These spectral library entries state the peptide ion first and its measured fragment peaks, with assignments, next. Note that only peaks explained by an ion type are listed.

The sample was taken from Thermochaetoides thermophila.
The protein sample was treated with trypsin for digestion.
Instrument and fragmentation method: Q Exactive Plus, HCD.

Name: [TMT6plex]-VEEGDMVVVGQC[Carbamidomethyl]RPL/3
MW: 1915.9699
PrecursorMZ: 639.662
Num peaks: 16
104.053 12 imm. M
229.154 6 y2
230.170 12 tag ion
458.280 4 b2
502.219 5 internal GQC[Carbamidomethyl]R
545.285 12 y4
673.344 11 y5
730.366 91 y6
759.371 89 b5
829.434 62 y7
862.419 4 a6
890.412 100 b6
928.503 38 y8
961.484 7 a7
989.480 60 b7
1088.548 19 b8
Chance of being right: 0.99